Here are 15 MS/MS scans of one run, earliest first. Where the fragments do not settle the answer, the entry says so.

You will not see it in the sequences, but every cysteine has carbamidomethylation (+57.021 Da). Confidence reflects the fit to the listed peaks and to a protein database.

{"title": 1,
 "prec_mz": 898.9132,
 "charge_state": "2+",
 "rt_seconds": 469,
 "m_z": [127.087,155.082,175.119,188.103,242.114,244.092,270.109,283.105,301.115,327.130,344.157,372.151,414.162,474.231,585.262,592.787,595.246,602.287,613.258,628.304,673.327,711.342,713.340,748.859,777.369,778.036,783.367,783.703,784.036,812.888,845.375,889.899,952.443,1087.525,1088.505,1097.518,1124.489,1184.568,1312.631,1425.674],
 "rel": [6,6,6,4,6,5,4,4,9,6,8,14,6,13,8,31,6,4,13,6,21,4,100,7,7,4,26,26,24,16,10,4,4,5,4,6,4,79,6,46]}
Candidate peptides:
1. GDAGAP(+15.99)GAPGGKGDAGAP(+15.99)GER	0.75
Fragment matches: {"175.119": "y1", "474.231": "y4", "602.287": "y6", "673.327": "y7", "845.375": "y9", "1184.568": "y13", "592.787": "y13^2", "628.304": "y14^2", "1312.631": "y15", "1425.674": "y16", "713.340": "y16^2", "748.859": "y17^2", "777.369": "y18^2", "812.888": "y19^2", "244.092": "b3", "301.115": "b4", "372.151": "b5", "613.258": "b8", "952.443": "b12", "1124.489": "b14", "344.157": "y3-17", "585.262": "y6-17", "283.105": "b4-18", "595.246": "b8-18", "889.899": "p-18^2", "127.087": "internal PG-28", "155.082": "internal PG", "242.114": "internal GAP(+15.99)"}

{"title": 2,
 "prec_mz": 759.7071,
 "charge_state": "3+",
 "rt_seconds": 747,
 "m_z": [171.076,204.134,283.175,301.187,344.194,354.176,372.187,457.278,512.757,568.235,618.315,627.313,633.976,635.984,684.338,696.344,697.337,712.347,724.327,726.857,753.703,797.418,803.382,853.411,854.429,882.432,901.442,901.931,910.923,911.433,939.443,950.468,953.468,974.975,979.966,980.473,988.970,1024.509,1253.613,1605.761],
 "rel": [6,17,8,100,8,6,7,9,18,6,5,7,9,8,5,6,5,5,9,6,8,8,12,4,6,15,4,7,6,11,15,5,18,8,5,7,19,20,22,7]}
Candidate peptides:
1. GGLGSP(+15.99)GPKGDKGEP(+15.99)GGPGADGVPGK	0.35
Fragment matches: {"204.134": "y2", "301.187": "y3", "457.278": "y5", "797.418": "y9", "854.429": "y10", "1024.509": "y12", "512.757": "y12^2", "953.468": "y21^2", "372.187": "b5", "939.443": "b11", "1253.613": "b14", "627.313": "b14^2", "712.347": "b16^2", "853.411": "b20^2", "910.923": "b21^2", "988.970": "b23^2", "283.175": "y3-18", "354.176": "b5-18", "901.931": "b21-18^2", "979.966": "b23-18^2", "344.194": "a5", "753.703": "p-18^3", "171.076": "internal P(+15.99)G", "980.473": "b23-18^2 13C"}

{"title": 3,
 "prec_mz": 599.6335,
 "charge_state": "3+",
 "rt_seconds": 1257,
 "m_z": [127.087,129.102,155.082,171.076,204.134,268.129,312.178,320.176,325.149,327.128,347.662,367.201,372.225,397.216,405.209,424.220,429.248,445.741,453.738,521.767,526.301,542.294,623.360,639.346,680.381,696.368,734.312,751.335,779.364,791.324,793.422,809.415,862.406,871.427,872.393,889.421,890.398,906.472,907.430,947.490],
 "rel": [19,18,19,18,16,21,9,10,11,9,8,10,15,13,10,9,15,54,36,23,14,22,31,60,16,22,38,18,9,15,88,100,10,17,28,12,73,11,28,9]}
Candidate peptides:
1. VGPP(+15.99)GPSGNAGPPGPP(+15.99)GPAGK	0.60
Fragment matches: {"204.134": "y2", "372.225": "y4", "429.248": "y5", "542.294": "y6", "639.346": "y7", "320.176": "y7^2", "696.368": "y8", "793.422": "y9", "397.216": "y9^2", "445.741": "y10^2", "947.490": "y11", "367.201": "b4", "424.220": "b5", "779.364": "b9", "907.430": "b11", "889.421": "b11-18", "890.398": "b11-17", "129.102": "a2", "127.087": "internal GP-28", "155.082": "internal GP", "171.076": "internal P(+15.99)G", "268.129": "internal GPP(+15.99)", "325.149": "internal GPP(+15.99)G"}

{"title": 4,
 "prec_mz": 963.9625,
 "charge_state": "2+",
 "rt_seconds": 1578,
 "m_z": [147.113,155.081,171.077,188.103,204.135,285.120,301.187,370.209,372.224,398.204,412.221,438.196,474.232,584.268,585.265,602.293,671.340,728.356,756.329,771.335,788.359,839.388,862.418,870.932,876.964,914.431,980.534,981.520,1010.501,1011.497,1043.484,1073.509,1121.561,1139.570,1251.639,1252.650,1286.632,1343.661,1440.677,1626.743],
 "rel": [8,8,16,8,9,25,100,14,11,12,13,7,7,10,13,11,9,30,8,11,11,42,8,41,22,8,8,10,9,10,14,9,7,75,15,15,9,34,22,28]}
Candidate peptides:
1. GEP(+15.99)GNIGFP(+15.99)GP(+15.99)KGPTGDPGK	0.35
Fragment matches: {"147.113": "y1", "204.135": "y2", "301.187": "y3", "671.340": "y7", "728.356": "y8", "1139.570": "y12", "1286.632": "y13", "1343.661": "y14", "870.932": "y18^2", "584.268": "b6", "788.359": "b8", "1626.743": "b17", "398.204": "y4-18", "1121.561": "y12-18", "862.418": "y18-17^2", "771.335": "b8-17", "155.081": "internal GP", "171.077": "internal P(+15.99)G", "285.120": "internal P(+15.99)GN", "412.221": "internal P(+15.99)GP(+15.99)K", "602.293": "internal P(+15.99)GNIGF"}

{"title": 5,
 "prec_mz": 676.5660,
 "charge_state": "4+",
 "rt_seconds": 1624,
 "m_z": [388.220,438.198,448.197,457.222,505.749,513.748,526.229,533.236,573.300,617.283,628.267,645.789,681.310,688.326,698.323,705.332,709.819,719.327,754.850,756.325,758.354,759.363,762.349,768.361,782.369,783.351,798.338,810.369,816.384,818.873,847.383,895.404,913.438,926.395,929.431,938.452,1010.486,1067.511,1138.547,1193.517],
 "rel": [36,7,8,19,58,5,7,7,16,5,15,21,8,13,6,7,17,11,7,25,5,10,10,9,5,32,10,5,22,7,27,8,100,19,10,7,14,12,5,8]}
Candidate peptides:
1. GAP(+15.99)GDRGEP(+15.99)GPP(+15.99)GPAGFAGPPGADGQP(+15.99)GAK	0.60
Fragment matches: {"388.220": "y4", "573.300": "y6", "688.326": "y7", "759.363": "y8", "816.384": "y9", "913.438": "y10", "457.222": "y10^2", "1010.486": "y11", "505.749": "y11^2", "1067.511": "y12", "1138.547": "y13", "756.325": "b8", "926.395": "b10", "1193.517": "b13", "645.789": "b14^2", "681.310": "b15^2", "709.819": "b16^2", "783.351": "b17^2", "818.873": "b18^2", "847.383": "b19^2", "438.198": "internal P(+15.99)GPP(+15.99)G", "526.229": "internal PGADGQ", "628.267": "internal P(+15.99)GDRGE"}

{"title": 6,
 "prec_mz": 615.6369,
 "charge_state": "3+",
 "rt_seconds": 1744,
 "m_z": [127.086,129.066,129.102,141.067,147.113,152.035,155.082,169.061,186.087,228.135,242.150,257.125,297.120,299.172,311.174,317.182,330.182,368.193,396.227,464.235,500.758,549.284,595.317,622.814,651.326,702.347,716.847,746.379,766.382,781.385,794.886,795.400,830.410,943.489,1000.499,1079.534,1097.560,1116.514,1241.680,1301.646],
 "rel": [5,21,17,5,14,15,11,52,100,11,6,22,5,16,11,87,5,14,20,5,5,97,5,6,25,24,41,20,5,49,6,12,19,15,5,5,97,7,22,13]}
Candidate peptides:
1. GQAGVMGFPGP(+15.99)KGAAGEP(+15.99)GK	0.70
Fragment matches: {"147.113": "y1", "317.182": "y3", "702.347": "y8", "943.489": "y10", "1000.499": "y11", "500.758": "y11^2", "1097.560": "y12", "549.284": "y12^2", "622.814": "y13^2", "1301.646": "y14", "651.326": "y14^2", "716.847": "y15^2", "766.382": "y16^2", "794.886": "y17^2", "830.410": "y18^2", "186.087": "b2", "257.125": "b3", "129.102": "y1-18", "299.172": "y3-18", "169.061": "b2-17", "297.120": "b4-17", "127.086": "internal PG-28", "129.066": "internal AG", "155.082": "internal PG", "228.135": "internal AGV", "242.150": "internal P(+15.99)K", "396.227": "internal PGP(+15.99)K"}

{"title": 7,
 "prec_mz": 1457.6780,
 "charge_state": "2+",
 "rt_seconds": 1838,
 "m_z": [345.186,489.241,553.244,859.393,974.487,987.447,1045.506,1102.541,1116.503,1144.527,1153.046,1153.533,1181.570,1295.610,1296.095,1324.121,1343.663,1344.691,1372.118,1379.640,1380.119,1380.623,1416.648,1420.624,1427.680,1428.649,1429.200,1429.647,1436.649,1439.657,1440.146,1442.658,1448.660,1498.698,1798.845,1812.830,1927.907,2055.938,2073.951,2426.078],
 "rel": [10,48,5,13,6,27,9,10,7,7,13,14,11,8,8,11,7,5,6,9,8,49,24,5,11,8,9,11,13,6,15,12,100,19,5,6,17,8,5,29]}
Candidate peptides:
1. GPP(+15.99)GPMGPPGLAGPP(+15.99)GESGREGAP(+15.99)GAEGSP(+15.99)GR	0.35
Fragment matches: {"345.186": "y3", "489.241": "y5", "859.393": "y9", "987.447": "y11", "1116.503": "y12", "1416.648": "y15", "1812.830": "y19", "1153.046": "y25^2", "1181.570": "y26^2", "1295.610": "y28^2", "1324.121": "y29^2", "1380.623": "y30^2", "553.244": "b6", "974.487": "b11", "1045.506": "b12", "1102.541": "b13", "1498.698": "b17", "1798.845": "b20", "1927.907": "b21", "2055.938": "b23", "2426.078": "b27", "1144.527": "y25-17^2", "1372.118": "y30-17^2", "1420.624": "y31-17^2", "1448.660": "p-18^2"}

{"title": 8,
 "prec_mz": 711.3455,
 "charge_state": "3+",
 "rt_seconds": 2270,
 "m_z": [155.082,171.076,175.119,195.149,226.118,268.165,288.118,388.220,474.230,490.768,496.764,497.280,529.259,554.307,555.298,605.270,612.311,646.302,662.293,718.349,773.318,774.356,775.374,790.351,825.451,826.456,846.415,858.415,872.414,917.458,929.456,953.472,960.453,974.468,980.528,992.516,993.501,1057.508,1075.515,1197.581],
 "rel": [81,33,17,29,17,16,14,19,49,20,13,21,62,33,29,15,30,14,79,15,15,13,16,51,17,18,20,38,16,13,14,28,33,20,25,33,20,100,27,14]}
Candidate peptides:
1. GAAGPPGPP(+15.99)GAAGTPGLQGMP(+15.99)GER	0.35
2. GAAGPP(+15.99)GPPGAAGTPGLQGMP(+15.99)GER	0.30
The peaks do not settle the modification site.
Fragment matches (first sequence): {"175.119": "y1", "474.230": "y4", "605.270": "y5", "662.293": "y6", "790.351": "y7", "960.453": "y9", "1057.508": "y10", "529.259": "y10^2", "718.349": "b9", "775.374": "b10", "846.415": "b11", "974.468": "b13", "1075.515": "b14", "773.318": "y7-17", "929.456": "y20-18^2", "155.082": "internal GP", "171.076": "internal P(+15.99)G", "226.118": "internal AGP", "268.165": "internal PGL"}

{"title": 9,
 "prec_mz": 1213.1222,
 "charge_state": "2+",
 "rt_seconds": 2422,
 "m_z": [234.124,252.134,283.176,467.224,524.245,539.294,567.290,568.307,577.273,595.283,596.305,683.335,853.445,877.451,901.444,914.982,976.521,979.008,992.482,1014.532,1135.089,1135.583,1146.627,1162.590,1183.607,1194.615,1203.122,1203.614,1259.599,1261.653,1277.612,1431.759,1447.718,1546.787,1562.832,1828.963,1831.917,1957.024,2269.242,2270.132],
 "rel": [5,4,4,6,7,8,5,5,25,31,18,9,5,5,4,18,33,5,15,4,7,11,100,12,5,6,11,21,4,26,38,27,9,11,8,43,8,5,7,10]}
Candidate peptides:
1. GPAGPSGPAGKDGRTGHPGTVGPAGIR at M+1	0.55
Fragment matches: {"1135.583": "y25^2", "467.224": "b6", "524.245": "b7", "877.451": "b11", "992.482": "b12", "1014.532": "y22-17^2", "1203.614": "p-18^2"}

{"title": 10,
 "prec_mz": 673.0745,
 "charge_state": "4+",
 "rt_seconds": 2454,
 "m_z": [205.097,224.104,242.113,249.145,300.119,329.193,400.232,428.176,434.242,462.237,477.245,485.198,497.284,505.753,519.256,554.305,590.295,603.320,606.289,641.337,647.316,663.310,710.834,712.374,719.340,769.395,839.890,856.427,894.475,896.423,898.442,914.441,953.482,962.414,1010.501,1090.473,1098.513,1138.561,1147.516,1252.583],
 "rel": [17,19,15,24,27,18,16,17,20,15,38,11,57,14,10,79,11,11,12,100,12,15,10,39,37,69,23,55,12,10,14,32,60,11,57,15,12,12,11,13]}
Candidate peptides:
1. GFSGLQGPP(+15.99)GPPGSP(+15.99)GEQGPSGASGPAGPR	0.30
Fragment matches: {"329.193": "y3", "400.232": "y4", "497.284": "y5", "249.145": "y5^2", "554.305": "y6", "641.337": "y7", "712.374": "y8", "769.395": "y9", "856.427": "y10", "953.482": "y11", "477.245": "y11^2", "1010.501": "y12", "505.753": "y12^2", "1138.561": "y13", "719.340": "y16^2", "839.890": "y19^2", "205.097": "b2", "462.237": "b5", "590.295": "b6", "647.316": "b7", "914.441": "b10", "896.423": "b10-18", "434.242": "a5", "224.104": "internal PGS-18", "242.113": "internal PGS", "300.119": "internal P(+15.99)GE", "428.176": "internal P(+15.99)GEQ", "485.198": "internal P(+15.99)GEQG", "519.256": "internal PP(+15.99)GPPG"}

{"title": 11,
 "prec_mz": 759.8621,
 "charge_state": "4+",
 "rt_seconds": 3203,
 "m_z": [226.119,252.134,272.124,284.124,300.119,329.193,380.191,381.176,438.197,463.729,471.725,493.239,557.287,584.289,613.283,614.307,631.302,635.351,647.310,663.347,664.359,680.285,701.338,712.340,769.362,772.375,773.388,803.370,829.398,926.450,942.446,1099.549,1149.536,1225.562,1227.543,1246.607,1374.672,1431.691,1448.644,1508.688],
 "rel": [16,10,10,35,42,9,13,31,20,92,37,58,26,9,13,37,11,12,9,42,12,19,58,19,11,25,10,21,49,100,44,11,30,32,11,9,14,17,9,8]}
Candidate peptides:
1. GLP(+15.99)GPPGAPGPQGFQGPPGEP(+15.99)GEPGASGPMGPR	0.10
2. GLPGPP(+15.99)GAPGPQGFQGPPGEP(+15.99)GEPGASGPMGPR	0.10
3. GLP(+15.99)GPPGAPGPQGFQGPPGEPGEP(+15.99)GASGPMGPR	0.10
4. GLPGPP(+15.99)GAPGPQGFQGPPGEPGEP(+15.99)GASGPMGPR	0.10
The peaks do not settle the modification site.
Fragment matches (first sequence): {"329.193": "y3", "557.287": "y5", "614.307": "y6", "701.338": "y7", "772.375": "y8", "829.398": "y9", "926.450": "y10", "463.729": "y10^2", "1225.562": "y13", "613.283": "y13^2", "1508.688": "y16", "803.370": "y17^2", "663.347": "b8", "1099.549": "b13", "1374.672": "b15", "1431.691": "b16", "635.351": "a8", "226.119": "internal PQ", "252.134": "internal GPP", "284.124": "internal PGE", "300.119": "internal GEP(+15.99)", "380.191": "internal PGPQ", "381.176": "internal PPGE", "493.239": "internal P(+15.99)GPPGA"}

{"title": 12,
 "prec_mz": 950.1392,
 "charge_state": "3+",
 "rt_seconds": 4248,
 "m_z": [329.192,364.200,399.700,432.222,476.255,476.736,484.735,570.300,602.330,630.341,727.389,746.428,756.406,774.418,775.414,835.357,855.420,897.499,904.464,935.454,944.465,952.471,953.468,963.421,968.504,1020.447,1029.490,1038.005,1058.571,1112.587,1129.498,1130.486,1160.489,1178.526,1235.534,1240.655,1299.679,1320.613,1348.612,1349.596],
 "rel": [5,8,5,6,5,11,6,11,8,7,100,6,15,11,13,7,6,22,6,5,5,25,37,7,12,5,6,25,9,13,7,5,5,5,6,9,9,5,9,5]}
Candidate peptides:
1. GFTGLQGLP(+15.99)GPP(+15.99)GPNGEQGSAGIPGPFGPR	0.30
Fragment matches: {"329.192": "y3", "630.341": "y6", "727.389": "y7", "364.200": "y7^2", "897.499": "y9", "1112.587": "y12", "1240.655": "y13", "1038.005": "y22^2", "476.255": "b5", "774.418": "b8", "944.465": "b10", "1029.490": "y22-17^2", "756.406": "b8-18", "746.428": "a8"}

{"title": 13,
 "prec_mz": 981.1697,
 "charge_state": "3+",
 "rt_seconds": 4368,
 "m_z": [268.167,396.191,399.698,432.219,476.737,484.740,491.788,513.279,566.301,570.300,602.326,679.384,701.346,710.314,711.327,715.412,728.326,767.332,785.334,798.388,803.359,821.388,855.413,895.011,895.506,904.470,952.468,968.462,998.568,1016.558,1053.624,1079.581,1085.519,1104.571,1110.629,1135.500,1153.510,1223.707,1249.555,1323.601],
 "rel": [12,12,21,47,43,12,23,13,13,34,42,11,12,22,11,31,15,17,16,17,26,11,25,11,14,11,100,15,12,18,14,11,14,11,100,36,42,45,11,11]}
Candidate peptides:
1. GPSGEAGTAGPP(+15.99)GTP(+15.99)GPQGLLGAPGILGLP(+15.99)GSR	0.35
Fragment matches: {"432.219": "y4", "602.326": "y6", "715.412": "y7", "491.788": "y10^2", "1053.624": "y11", "1110.629": "y12", "1223.707": "y13", "895.011": "y19^2", "728.326": "b9", "785.334": "b10", "1153.510": "b14", "1323.601": "b16", "710.314": "b9-18", "767.332": "b10-18", "1135.500": "b14-18", "268.167": "internal PGI", "396.191": "internal P(+15.99)GPQ", "895.506": "y19^2 13C"}

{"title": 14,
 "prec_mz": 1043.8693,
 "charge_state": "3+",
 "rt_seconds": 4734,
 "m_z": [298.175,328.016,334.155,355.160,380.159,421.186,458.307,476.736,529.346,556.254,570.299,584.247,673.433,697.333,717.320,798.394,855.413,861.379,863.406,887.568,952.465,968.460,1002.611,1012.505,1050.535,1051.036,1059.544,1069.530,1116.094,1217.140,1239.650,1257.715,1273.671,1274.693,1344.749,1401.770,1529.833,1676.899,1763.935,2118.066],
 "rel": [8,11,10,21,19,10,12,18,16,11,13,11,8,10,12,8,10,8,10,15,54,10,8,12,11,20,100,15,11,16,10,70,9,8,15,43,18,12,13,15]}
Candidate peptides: no peptide assigned

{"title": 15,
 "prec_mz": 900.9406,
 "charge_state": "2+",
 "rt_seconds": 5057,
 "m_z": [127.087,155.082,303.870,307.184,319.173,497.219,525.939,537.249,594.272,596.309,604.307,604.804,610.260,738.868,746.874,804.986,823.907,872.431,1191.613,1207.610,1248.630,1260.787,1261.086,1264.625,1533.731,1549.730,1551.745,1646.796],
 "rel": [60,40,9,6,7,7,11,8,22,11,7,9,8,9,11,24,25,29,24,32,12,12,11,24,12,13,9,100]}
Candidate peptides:
1. GPPGPMGPP(+15.99)GLAGPPGESGR	0.15
2. GPPGPMGPPGLAGPP(+15.99)GESGR	0.15
The peaks do not settle the modification site.
Fragment matches (first sequence): {"319.173": "y3", "1207.610": "y13", "604.307": "y13^2", "1264.625": "y14", "746.874": "y16^2", "1549.730": "y17", "1646.796": "y18", "823.907": "y18^2", "872.431": "y19^2", "155.082": "b2", "537.249": "b6", "594.272": "b7", "1551.745": "b18-18", "127.087": "a2", "604.804": "y13^2 13C"}

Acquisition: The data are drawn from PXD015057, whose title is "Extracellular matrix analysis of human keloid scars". The material is from Homo sapiens. Sample conditions: material: dermis (de-epithelialized skin); extract: 4 M guanidine hydrochloride (integral ECM fraction). Enzyme: trypsin. Mass spectrometer: Q Exactive.